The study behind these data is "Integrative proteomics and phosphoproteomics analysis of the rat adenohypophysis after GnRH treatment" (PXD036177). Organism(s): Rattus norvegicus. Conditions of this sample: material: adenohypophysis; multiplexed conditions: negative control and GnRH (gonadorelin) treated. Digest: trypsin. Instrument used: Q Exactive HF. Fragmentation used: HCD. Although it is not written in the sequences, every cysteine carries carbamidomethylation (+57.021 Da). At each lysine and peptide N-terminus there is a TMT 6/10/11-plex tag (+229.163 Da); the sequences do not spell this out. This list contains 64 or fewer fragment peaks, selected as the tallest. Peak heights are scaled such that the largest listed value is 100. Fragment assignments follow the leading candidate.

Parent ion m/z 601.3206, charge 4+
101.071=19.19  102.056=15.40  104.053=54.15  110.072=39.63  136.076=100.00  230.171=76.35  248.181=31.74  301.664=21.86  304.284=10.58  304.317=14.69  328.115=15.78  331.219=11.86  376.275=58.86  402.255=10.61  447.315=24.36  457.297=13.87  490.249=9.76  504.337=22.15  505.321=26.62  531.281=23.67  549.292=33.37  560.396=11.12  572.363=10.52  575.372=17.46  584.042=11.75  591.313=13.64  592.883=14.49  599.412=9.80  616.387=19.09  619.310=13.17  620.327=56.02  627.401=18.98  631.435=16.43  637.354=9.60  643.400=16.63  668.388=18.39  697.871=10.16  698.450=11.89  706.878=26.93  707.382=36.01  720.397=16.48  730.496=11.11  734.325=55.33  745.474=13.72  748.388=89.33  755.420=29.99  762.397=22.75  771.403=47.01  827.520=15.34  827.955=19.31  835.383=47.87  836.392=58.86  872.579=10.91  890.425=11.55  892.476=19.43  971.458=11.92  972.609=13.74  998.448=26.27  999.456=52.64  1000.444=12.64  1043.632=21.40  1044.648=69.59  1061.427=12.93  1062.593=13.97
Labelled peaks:
mz,ion
376.275,y1 +K
505.321,y2 +E
668.388,y3 +Y
755.420,y4 +S
892.476,y5 +H
1062.593,y7 +GL
706.878,y11^2
771.403,y12^2 +E
827.955,y13^2 +I
331.219,b1 +T
549.292,b3 +MS
620.327,b4 +A
748.388,b5 +Q
591.313,y8-H2O^2
697.871,y11-H2O^2
762.397,y12-H2O^2
531.281,b3-H2O
720.397,a5
101.071,imm Q
102.056,imm E
104.053,imm M
110.072,imm H
136.076,imm Y
230.171,cleaved tag
707.382,y11^2+i
Call: TMSAQIEGGVHGLHSYEK
Probability: 0.99
Other contenders: none found
Modified residues: only the fixed ones
Calculated monoisotopic mass: 2401.2466 Da
Share of listed intensity explained: 52%
Bond coverage: 12 of 17
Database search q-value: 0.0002
Species: Rattus norvegicus
Precursor neutral mass: 2401.253 Da
Apparently also in the isolation window: TAAVALAK, 2+, precursor 601.90. Ions: b2 402.255, y2 447.315, y3 560.396, b4 572.363, y4 631.435, b5 643.400, b7 827.520, y7 872.579